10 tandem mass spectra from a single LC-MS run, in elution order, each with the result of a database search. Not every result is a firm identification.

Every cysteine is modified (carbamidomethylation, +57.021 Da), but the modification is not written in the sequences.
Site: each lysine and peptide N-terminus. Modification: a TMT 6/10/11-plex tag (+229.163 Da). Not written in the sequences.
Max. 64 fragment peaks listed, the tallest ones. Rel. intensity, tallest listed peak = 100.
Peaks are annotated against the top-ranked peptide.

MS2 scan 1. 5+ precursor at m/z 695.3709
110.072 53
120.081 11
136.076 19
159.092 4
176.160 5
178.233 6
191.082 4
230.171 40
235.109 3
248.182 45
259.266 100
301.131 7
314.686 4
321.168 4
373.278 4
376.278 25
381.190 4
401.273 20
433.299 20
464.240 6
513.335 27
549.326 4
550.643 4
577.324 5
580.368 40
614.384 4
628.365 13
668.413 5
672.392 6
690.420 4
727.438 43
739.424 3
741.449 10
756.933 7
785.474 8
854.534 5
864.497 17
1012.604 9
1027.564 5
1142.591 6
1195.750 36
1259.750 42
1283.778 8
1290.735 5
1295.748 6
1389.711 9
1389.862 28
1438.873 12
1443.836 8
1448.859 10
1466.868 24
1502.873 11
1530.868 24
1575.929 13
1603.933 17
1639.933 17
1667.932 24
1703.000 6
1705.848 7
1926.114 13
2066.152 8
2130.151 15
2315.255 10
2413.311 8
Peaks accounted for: y1 = 376.278 | y2 = 433.299 | y3 = 580.368 | y4 = 727.438 | y5 = 864.497 | y6 = 1027.564 | y7 = 1142.591 | y12 = 1705.848 | b2 = 464.240 | b3 = 577.324 | b7 = 1259.750 | b9 = 1443.836 | b10 = 1530.868 | b11 = 1667.932 | b15 = 2130.151 | b5-CH4SO = 739.424 | b7-CH4SO = 1195.750 | b10-CH4SO = 1466.868 | b10-H2O²⁺ = 756.933 | b11-CH4SO = 1603.933 | b12-CH4SO = 1703.000 | b15-CH4SO = 2066.152 | a3 = 549.326 | a10 = 1502.873 | a11 = 1639.933 | H immonium = 110.072 | F immonium = 120.081 | Y immonium = 136.076 | cleaved tag = 230.171
Peptide: SM[Oxidation]LPEVKPSSHVYAETVDYHFFGK selected as M+1 - very strong
Monoisotopic mass: 3470.8153 Da
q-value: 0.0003

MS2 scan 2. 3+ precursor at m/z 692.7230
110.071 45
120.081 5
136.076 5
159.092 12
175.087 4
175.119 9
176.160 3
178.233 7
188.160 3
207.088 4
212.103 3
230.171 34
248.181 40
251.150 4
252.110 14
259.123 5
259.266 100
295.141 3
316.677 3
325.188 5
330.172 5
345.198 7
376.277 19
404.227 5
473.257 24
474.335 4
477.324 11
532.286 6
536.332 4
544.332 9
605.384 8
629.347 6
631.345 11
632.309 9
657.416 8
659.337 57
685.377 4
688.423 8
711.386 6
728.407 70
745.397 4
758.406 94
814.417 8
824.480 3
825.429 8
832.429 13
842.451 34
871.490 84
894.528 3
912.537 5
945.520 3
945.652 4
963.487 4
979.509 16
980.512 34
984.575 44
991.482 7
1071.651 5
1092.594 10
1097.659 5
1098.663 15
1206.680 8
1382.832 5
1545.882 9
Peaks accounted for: y1 = 175.119 | y3 = 404.227 | y4 = 532.286 | y6 = 728.407 | y7 = 842.451 | y8 = 979.509 | y9 = 1092.594 | b1 = 345.198 | b2 = 473.257 | b3 = 659.337 | b4 = 758.406 | b5 = 871.490 | b6 = 984.575 | b7 = 1097.659 | y6-NH3 = 711.386 | y7-NH3 = 825.429 | int. NP = 212.103 | int. IH = 251.150 | int. HN = 252.110 | int. PVQ = 325.188 | H immonium = 110.071 | W immonium = 159.092 | cleaved tag = 230.171
Peptide: N[Deamidated]QWVIIIHNPVQTQR - very strong
Monoisotopic mass: 2075.1479 Da
Precursor mass error: -0.4 ppm
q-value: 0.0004

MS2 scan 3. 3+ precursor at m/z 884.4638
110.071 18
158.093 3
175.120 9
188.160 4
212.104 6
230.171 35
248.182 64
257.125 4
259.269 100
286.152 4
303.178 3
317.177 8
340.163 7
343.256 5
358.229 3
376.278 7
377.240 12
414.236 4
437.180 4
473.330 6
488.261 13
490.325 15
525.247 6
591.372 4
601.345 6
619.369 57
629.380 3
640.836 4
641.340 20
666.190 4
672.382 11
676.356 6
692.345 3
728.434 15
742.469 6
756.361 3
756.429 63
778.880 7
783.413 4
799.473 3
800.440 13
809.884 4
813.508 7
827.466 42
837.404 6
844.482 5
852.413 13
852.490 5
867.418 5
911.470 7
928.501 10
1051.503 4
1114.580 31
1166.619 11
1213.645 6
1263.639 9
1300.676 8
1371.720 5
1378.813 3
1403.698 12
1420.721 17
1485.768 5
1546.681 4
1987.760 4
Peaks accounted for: y1 = 175.120 | y3 = 303.178 | y6 = 488.261 | y7 = 601.345 | y8 = 672.382 | y9 = 800.440 | y10 = 928.501 | y11 = 1114.580 | y12 = 1213.645 | y13 = 1300.676 | y14 = 1371.720 | y15 = 1485.768 | b1 = 377.240 | b2 = 490.325 | b3 = 619.369 | b4 = 756.429 | b5 = 827.466 | b5²⁺ = 414.236 | b8 = 1166.619 | b9²⁺ = 640.836 | b10²⁺ = 676.356 | y1-NH3 = 158.093 | y3-NH3 = 286.152 | y9-NH3 = 783.413 | y10-NH3 = 911.470 | b9-NH3 = 1263.639 | b11-H2O = 1420.721 | a3 = 591.372 | a4 = 728.434 | a5 = 799.473 | int. PN = 212.104 | int. QQ = 257.125 | int. PNQ = 340.163 | int. PNQNA = 525.247 | H immonium = 110.071 | cleaved tag = 230.171
Peptide: FLEHAPNQNASVWQQALGGAAGR - very strong
Monoisotopic mass: 2650.3567 Da
Precursor mass error: +4.8 ppm
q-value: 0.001

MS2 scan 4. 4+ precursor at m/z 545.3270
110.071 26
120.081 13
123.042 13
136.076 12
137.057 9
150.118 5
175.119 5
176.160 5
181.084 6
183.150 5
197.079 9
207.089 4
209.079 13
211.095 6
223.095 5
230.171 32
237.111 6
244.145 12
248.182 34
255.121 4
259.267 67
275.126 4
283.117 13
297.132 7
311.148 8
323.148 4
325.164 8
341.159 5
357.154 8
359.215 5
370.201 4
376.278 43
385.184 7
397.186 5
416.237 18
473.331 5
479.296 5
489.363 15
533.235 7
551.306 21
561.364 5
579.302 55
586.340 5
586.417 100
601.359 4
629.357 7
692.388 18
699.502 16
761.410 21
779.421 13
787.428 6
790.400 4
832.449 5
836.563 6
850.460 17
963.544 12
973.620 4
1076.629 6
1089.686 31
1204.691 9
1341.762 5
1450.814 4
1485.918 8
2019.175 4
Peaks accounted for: y1 = 376.278 | y2 = 489.363 | y3 = 586.417 | y4 = 699.502 | y5 = 836.563 | y6 = 973.620 | y11 = 1485.918 | b1 = 359.215 | b2 = 416.237 | b3 = 579.302 | b4 = 692.388 | b5 = 779.421 | b6 = 850.460 | b7 = 963.544 | b8 = 1076.629 | b9 = 1204.691 | b5-H2O = 761.410 | b6-H2O = 832.449 | a3 = 551.306 | int. HH = 275.126 | H immonium = 110.071 | Y immonium = 136.076 | cleaved tag = 230.171
Peptide: EGYLSALIQHHIPIK selected as M+1 - very strong
Monoisotopic mass: 2176.2774 Da
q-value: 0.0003

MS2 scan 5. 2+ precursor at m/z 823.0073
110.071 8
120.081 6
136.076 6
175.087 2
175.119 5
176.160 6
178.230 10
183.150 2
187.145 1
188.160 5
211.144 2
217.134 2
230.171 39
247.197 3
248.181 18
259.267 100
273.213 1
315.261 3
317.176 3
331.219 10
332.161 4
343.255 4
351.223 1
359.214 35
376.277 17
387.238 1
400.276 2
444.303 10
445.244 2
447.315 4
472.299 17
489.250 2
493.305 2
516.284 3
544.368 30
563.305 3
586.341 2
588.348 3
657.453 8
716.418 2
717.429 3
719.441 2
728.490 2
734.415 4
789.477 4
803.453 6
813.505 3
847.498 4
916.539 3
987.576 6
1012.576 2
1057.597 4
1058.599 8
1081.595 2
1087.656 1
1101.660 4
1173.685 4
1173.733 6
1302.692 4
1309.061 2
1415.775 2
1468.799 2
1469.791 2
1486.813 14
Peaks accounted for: y1 = 376.277 | y2 = 447.315 | y3 = 544.368 | y4 = 657.453 | y5 = 728.490 | b1 = 359.214 | b2 = 472.299 | b4 = 716.418 | b5 = 803.453 | b6 = 916.539 | b7 = 987.576 | a1 = 331.219 | a2 = 444.303 | prec-H2O²⁺ = 813.505 | int. PFS = 332.161 | int. IPFS = 445.244 | int. PFSLA = 516.284 | F immonium = 120.081 | cleaved tag = 230.171
Peptide: EIPFSLALPAK selected as M+1 - very strong
Monoisotopic mass: 1643.0064 Da
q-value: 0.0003

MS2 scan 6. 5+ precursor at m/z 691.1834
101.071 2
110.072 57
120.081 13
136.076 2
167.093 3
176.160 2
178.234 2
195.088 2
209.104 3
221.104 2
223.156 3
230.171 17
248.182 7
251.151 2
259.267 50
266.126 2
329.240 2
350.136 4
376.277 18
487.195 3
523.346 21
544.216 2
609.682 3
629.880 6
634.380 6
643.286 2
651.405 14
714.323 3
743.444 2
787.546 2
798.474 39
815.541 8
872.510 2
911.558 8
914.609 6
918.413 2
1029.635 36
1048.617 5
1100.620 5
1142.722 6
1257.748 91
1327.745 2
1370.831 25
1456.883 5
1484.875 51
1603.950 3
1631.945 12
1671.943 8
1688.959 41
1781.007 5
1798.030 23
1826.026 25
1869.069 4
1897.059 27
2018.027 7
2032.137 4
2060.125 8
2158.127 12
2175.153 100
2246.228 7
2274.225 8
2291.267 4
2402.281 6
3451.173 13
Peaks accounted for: y1 = 376.277 | y2 = 523.346 | y3 = 651.405 | y4 = 798.474 | y5 = 911.558 | y6 = 1048.617 | b1 = 329.240 | b3 = 815.541 | b4 = 914.609 | b5 = 1029.635 | b6 = 1142.722 | b7 = 1257.748 | b8 = 1370.831 | b9 = 1484.875 | b10 = 1631.945 | b11 = 1688.959 | b12 = 1826.026 | b13 = 1897.059 | b14 = 2060.125 | b15 = 2175.153 | b16 = 2274.225 | b17 = 2402.281 | y3-NH3 = 634.380 | b11-NH3 = 1671.943 | b15-NH3 = 2158.127 | a3 = 787.546 | a9 = 1456.883 | a10 = 1603.950 | a12 = 1798.030 | a13 = 1869.069 | a14 = 2032.137 | a16 = 2246.228 | int. GH-CO = 167.093 | int. GH = 195.088 | int. HA = 209.104 | int. HI-CO = 223.156 | int. HI = 251.151 | int. QH = 266.126 | int. AYD = 350.136 | int. HAYD = 487.195 | Q immonium = 101.071 | H immonium = 110.072 | F immonium = 120.081 | Y immonium = 136.076 | cleaved tag = 230.171
Peptide: VKEVDLDLNFGHAYDVQHIFQFK selected as M+2 - very strong
Monoisotopic mass: 3448.8752 Da
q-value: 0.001

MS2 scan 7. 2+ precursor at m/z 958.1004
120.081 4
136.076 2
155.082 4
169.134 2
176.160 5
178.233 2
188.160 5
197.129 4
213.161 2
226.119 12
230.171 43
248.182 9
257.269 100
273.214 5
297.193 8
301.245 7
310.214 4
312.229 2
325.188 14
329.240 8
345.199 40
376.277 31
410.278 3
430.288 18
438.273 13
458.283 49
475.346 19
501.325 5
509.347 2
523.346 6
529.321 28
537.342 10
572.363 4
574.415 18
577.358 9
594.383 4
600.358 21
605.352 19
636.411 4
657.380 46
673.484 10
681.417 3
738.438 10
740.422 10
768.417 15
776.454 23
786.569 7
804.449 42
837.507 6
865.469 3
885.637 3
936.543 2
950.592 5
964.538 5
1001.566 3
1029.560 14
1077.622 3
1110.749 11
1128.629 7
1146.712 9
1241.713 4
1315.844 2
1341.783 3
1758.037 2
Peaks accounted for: y1 = 376.277 | y2 = 475.346 | y3 = 574.415 | y4 = 673.484 | y5 = 786.569 | y6 = 885.637 | y9 = 1110.749 | b1 = 345.199 | b2 = 458.283 | b3 = 529.321 | b4 = 600.358 | b5 = 657.380 | b6 = 804.449 | b9 = 1029.560 | b10 = 1128.629 | b11 = 1241.713 | a2 = 430.288 | a3 = 501.325 | a4 = 572.363 | a6 = 776.454 | a9 = 1001.566 | int. PG = 155.082 | int. VL = 213.161 | int. PGA = 226.119 | int. VLV = 312.229 | int. PGAV = 325.188 | int. PGAVL = 438.273 | int. PGAVLV = 537.342 | F immonium = 120.081 | cleaved tag = 230.171
Peptide: DIAAGFPGAVLVVVK selected as M+1 - very strong
Monoisotopic mass: 1913.1756 Da
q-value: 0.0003

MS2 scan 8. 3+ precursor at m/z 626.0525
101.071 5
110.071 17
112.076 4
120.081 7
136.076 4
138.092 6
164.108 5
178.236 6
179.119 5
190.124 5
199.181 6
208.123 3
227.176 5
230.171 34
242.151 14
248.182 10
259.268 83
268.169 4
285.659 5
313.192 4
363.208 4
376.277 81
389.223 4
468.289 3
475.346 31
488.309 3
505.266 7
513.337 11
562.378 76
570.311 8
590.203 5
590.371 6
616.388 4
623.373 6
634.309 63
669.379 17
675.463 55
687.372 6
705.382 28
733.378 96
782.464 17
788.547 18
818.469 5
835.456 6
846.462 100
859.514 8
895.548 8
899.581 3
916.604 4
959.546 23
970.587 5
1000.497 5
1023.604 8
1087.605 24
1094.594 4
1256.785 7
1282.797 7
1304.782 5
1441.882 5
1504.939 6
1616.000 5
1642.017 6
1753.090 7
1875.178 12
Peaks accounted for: y1 = 376.277 | y2 = 475.346 | y3 = 562.378 | y4 = 675.463 | y5 = 788.547 | y6 = 916.604 | b3 = 505.266 | b4 = 634.309 | b5 = 733.378 | b6 = 846.462 | b7 = 959.546 | b8 = 1087.605 | y6-NH3 = 899.581 | b4-CH4SO = 570.311 | b5-CH4SO = 669.379 | b6-CH4SO = 782.464 | b7-CH4SO = 895.548 | b8-CH4SO = 1023.604 | a5 = 705.382 | a6 = 818.469 | int. LL-CO = 199.181 | int. LL = 227.176 | int. LQ = 242.151 | Q immonium = 101.071 | cleaved tag = 230.171
Peptide: AGM[Oxidation]EVLLQILSVK selected as M+1 - very strong
Monoisotopic mass: 1874.1317 Da
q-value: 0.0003

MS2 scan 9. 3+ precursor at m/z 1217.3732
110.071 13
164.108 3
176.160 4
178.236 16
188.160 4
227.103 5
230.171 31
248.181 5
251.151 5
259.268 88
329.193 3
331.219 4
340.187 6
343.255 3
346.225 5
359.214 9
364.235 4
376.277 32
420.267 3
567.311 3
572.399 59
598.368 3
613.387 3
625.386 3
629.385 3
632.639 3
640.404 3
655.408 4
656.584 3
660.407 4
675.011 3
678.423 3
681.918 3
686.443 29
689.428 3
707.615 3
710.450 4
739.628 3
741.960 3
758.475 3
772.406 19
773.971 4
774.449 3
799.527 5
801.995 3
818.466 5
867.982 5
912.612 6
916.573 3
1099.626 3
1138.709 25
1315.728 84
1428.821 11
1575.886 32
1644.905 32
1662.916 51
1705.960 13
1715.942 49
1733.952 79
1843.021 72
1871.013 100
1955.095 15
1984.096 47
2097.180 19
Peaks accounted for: y1 = 376.277 | y3 = 572.399 | y4 = 686.443 | y5 = 799.527 | y6 = 912.612 | y8 = 1138.709 | b1 = 359.214 | b5 = 772.406 | b8 = 1315.728 | b9 = 1428.821 | b10 = 1575.886 | b11 = 1662.916 | b12 = 1733.952 | b13 = 1871.013 | b14 = 1984.096 | b15 = 2097.180 | b11-H2O = 1644.905 | b12-H2O = 1715.942 | a1 = 331.219 | a12 = 1705.960 | a13 = 1843.021 | int. PE = 227.103 | int. HL = 251.151 | int. PEL = 340.187 | int. HLL = 364.235 | H immonium = 110.071 | cleaved tag = 230.171
Peptide: ELGQDKADIFSAHLLVLSDPELLNPVK selected as M+1 - very strong
Monoisotopic mass: 3648.0747 Da
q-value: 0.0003

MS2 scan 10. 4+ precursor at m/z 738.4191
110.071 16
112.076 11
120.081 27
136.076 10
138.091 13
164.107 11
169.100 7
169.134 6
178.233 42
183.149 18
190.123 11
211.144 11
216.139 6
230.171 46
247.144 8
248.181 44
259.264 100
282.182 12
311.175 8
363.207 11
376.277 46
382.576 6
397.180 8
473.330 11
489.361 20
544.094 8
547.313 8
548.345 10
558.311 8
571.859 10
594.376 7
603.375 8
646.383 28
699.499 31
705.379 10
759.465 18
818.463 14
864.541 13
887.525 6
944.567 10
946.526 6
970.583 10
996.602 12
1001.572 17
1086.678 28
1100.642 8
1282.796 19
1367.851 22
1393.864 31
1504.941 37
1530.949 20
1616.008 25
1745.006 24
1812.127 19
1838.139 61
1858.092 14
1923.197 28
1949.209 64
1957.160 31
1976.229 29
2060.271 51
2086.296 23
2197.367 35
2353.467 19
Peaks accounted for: y1 = 376.277 | y2 = 489.361 | y4 = 699.499 | b3 = 547.313 | b4 = 646.383 | b5 = 759.465 | b6 = 887.525 | b7 = 1001.572 | b8 = 1100.642 | F immonium = 120.081 | cleaved tag = 230.171
Peptide: MVSVIQNVPTNFDTDLFVPIIK selected as M+2 - moderate; MVSVIQNVPTN[Deamidated]FDTDLFVPIIK selected as M+1 - very weak

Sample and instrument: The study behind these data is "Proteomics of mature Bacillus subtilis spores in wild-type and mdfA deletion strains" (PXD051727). Sample origin: Bacillus subtilis PY79. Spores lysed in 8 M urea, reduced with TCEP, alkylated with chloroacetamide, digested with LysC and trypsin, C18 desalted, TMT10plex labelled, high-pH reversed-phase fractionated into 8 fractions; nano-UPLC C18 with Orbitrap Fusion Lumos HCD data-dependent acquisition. Sample details: strain: PY79; material: mature spores; extract: high pH reversed-phase peptide fraction; fraction: 7. enzyme=trypsin.